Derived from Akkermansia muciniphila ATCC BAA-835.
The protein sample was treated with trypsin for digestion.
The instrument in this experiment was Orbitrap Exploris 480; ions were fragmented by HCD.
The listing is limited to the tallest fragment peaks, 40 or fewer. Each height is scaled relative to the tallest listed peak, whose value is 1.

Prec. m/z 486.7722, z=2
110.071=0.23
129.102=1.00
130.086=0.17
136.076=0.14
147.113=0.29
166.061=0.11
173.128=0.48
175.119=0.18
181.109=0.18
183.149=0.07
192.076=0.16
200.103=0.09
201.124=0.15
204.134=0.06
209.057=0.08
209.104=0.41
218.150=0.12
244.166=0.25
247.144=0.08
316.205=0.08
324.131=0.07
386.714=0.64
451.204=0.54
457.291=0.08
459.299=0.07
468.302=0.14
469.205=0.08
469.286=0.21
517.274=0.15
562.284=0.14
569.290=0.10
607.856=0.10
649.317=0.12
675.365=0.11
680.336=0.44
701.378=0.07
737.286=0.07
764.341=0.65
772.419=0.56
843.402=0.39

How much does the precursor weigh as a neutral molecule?
971.530 Da, where the mass equals 2 times (m/z − 1.00728).

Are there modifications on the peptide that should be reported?
None to report.

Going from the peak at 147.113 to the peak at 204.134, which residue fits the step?
Difference 57.021, in line with glycine (G) (residue mass 57.021).

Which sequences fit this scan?
TVPLDKDGK
Conf.: high

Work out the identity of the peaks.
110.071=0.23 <unassigned>
129.102=1.00 <y1-H2O>
130.086=0.17 <y1-NH3>
136.076=0.14 <unassigned>
147.113=0.29 <y1>
166.061=0.11 <unassigned>
173.128=0.48 <a2>
175.119=0.18 <unassigned>
181.109=0.18 <unassigned>
183.149=0.07 <unassigned>
192.076=0.16 <unassigned>
200.103=0.09 <unassigned>
201.124=0.15 <b2>
204.134=0.06 <y2>
209.057=0.08 <unassigned>
209.104=0.41 <unassigned>
218.150=0.12 <unassigned>
244.166=0.25 <unassigned>
247.144=0.08 <unassigned>
316.205=0.08 <unassigned>
324.131=0.07 <unassigned>
386.714=0.64 <y7++>
451.204=0.54 <unassigned>
457.291=0.08 <unassigned>
459.299=0.07 <unassigned>
468.302=0.14 <unassigned>
469.205=0.08 <unassigned>
469.286=0.21 <unassigned>
517.274=0.15 <unassigned>
562.284=0.14 <y5>
569.290=0.10 <int(PLDKD)>
607.856=0.10 <unassigned>
649.317=0.12 <unassigned>
675.365=0.11 <y6>
680.336=0.44 <unassigned>
701.378=0.07 <unassigned>
737.286=0.07 <unassigned>
764.341=0.65 <unassigned>
772.419=0.56 <y7>
843.402=0.39 <unassigned>